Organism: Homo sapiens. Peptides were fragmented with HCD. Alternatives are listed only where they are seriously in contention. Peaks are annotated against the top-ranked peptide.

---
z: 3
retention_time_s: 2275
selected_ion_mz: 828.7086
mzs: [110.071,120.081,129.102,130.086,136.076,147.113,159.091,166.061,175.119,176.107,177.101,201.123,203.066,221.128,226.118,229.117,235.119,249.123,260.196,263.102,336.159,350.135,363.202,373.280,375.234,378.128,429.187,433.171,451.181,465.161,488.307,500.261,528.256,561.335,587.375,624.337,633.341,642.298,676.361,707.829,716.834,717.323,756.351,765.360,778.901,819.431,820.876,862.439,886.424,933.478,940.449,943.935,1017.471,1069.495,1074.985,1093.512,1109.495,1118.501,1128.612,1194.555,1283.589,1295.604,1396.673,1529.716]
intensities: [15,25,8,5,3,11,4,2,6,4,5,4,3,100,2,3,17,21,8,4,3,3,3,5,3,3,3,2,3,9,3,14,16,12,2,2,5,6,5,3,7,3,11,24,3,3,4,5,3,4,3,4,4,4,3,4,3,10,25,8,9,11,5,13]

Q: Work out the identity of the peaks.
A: {"175.119": "y(1)+ +R", "375.234": "y(3)+ +TV", "561.335": "y(5)+ +SV", "676.361": "y(6)+ +D", "862.439": "y(7)+ +W", "933.478": "y(8)+ +A", "1093.512": "y(9)+ +C(cam)", "1194.555": "y(10)+ +T", "1295.604": "y(11)+ +T", "716.834": "y(12)++ +H", "1529.716": "y(13)+ +P", "765.360": "y(13)++", "886.424": "y(15)++ +IE", "943.935": "y(16)++ +D", "1017.471": "y(17)++ +F", "1074.985": "y(18)++ +D", "1118.501": "y(19)++ +S", "249.123": "b(2)+ +TF", "336.159": "b(3)+ +S", "451.181": "b(4)+ +D", "707.829": "y(12)-H2O++", "756.351": "y(13)-H2O++", "820.876": "y(14)-H2O++", "1109.495": "y(19)-H2O++", "433.171": "b(4)-H2O+", "221.128": "a(2)+", "201.123": "int. VT", "203.066": "int. SD", "229.117": "int. DI", "235.119": "int. PH", "263.102": "int. DF", "350.135": "int. FSD", "378.128": "int. DFD", "465.161": "int. SDFD", "110.071": "imm. H", "120.081": "imm. F", "159.091": "imm. W"}

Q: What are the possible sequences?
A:
1) TFSDFDIEPHTTC(cam)AWDSVTVR | almost certain